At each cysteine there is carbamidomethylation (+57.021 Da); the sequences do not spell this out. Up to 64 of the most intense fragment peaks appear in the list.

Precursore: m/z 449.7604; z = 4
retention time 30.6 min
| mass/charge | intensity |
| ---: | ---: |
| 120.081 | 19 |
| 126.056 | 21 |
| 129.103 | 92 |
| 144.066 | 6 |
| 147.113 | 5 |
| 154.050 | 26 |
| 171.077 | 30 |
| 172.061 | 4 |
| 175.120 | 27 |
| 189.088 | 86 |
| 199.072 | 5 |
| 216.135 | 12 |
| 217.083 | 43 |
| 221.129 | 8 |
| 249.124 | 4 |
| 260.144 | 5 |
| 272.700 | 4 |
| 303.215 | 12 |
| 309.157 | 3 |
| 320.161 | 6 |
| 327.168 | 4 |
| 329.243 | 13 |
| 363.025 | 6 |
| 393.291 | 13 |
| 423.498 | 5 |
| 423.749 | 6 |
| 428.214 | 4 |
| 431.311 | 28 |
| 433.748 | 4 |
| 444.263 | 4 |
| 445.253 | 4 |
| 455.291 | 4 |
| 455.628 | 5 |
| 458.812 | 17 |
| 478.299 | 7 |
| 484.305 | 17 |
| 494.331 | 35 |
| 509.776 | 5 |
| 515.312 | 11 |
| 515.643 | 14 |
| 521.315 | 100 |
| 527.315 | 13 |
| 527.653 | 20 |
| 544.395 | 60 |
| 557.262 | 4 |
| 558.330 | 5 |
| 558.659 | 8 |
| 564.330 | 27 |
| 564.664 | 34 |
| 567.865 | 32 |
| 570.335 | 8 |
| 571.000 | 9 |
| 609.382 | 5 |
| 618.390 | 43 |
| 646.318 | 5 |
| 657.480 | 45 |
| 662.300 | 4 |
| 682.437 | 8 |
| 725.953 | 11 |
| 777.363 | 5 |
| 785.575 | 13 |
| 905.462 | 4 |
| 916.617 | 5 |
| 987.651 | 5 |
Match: SEESKTFAMKILKKR, 99%
PTMs: none; Precursor mass error: +5.5 ppm; Cleavages seen: 14 of 14; Protein: cGMP-dependent protein kinase 1 (PRKG1, Q13976); Protein's organism: Homo sapiens; Precursor neutral mass: 1795.012 Da
Fragment ions: 120.081 is immonium F | 175.120 is y1 | 189.088 is a2 | 199.072 is b2-H2O | 216.135 is int(SK) | 217.083 is b2 | 221.129 is int(TF-CO) | 249.124 is int(TF) | 260.144 is int(MK) | 272.700 is y4 2+ | 303.215 is y2 | 320.161 is int(TFA) | 329.243 is y5 2+ | 393.291 is y6 2+ | 431.311 is y3 | 444.263 is int(AMKI) | 445.253 is precursor-H2O 4+ | 455.291 is y11 3+ | 455.628 is y11 3+ isotope | 458.812 is y7 2+ | 484.305 is y12 3+ | 494.331 is y8 2+ | 527.315 is y13 3+ | 527.653 is y13 3+ isotope | 544.395 is y4 | 567.865 is y9 2+ | 570.335 is y14 3+ | 609.382 is y10-H2O 2+ | 618.390 is y10 2+ | 657.480 is y5 | 662.300 is b6 | 682.437 is y11 2+ | 725.953 is y12 2+ | 785.575 is y6 | 916.617 is y7 | 987.651 is y8

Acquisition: The sample was obtained from Homo sapiens. Digestion protease: trypsin. Note that fragmentation was by HCD.